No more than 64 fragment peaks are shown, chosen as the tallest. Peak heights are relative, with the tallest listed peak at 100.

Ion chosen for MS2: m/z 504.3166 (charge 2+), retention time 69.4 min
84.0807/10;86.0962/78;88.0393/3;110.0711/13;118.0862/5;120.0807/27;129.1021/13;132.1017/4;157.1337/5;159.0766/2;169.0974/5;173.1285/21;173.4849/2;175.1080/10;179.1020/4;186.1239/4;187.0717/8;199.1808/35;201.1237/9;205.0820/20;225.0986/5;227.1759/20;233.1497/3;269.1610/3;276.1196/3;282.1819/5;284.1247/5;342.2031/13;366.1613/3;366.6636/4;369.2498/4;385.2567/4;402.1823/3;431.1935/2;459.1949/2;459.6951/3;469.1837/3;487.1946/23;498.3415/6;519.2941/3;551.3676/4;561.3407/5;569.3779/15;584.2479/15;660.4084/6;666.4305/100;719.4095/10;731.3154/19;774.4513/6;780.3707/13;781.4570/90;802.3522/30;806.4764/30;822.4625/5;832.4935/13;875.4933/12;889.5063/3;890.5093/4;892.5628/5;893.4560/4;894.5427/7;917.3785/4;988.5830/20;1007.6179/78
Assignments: [(86.0962, "imm(L/I)"), (88.0393, "imm(D)"), (169.0974, "internal PA"), (199.1808, "a2"), (227.1759, "b2"), (282.1819, "internal PAI"), (284.1247, "internal DPA"), (342.2031, "b3"), (385.2567, "y3"), (498.3415, "y4"), (551.3676, "internal PAILR"), (569.3779, "y5"), (666.4305, "y6"), (781.4570, "y7"), (892.5628, "b8"), (894.5427, "y8")]
Matches:
  IIDPAILRP: 45%
  LIDPALLRP: 45%
Leucine and isoleucine cannot be told apart here.
Measured neutral mass: 1006.619 Da
Further peaks fit a co-eluting peptide: HSFDPFADA, charge 2, m/z 503.72; its peaks: y2 205.0820, b2 225.0986, y3 276.1196, b4 487.1946, b5 584.2479, b6 731.3154, b7 802.3522, b8 917.3785

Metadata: Organism: Homo sapiens. Experimental condition: run type: fraction series; strain: SK-N-MC expressing HLA-A*02:01; material: cells; health: Ewing sarcoma; treatment: untreated; extract: HLA class I peptides (bb7.2 immunoprecipitation); fraction: 4. The spectra come from peptides that were not subjected to protease digestion. Data acquired on Orbitrap Fusion.